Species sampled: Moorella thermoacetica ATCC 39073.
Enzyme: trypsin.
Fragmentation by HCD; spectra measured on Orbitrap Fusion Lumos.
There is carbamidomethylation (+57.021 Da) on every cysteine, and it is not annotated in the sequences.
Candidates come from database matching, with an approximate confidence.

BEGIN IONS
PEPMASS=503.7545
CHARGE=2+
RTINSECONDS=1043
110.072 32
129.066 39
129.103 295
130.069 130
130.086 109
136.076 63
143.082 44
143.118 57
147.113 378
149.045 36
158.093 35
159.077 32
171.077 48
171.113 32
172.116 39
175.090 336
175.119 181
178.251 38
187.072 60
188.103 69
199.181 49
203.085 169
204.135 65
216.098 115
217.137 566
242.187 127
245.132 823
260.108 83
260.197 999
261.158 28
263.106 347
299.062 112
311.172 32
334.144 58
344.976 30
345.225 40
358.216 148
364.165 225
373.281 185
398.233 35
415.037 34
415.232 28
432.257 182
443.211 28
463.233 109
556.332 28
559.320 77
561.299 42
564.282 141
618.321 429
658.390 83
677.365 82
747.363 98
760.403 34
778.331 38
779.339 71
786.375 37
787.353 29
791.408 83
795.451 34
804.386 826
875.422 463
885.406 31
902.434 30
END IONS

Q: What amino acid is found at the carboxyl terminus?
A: That is lysine (K).

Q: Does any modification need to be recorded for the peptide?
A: No reportable modification.

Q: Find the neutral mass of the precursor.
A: Applying (m/z − 1.00728) × 2 yields 1005.494 Da.

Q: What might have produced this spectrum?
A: {"NTNLTVCGK": "99%"}

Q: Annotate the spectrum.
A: 875.422 -> y8-NH3 | 147.113 -> y1 | 129.103 -> y1-H2O | 364.165 -> y3 | 564.282 -> y5 | 216.098 -> b2 | 130.086 -> y1-NH3 | 463.233 -> y4 | 791.408 -> y7 | 677.365 -> y6 | 188.103 -> a2 | 204.135 -> y2
Looks chimeric with: MAGEGESGLR, 2+, precursor 503.74. Ions: 175.119 -> y1 | 203.085 -> b2 | 260.108 -> b3 | 345.225 -> y3 | 432.257 -> y4 | 561.299 -> y5 | 618.321 -> y6 | 747.363 -> y7 | 804.386 -> y8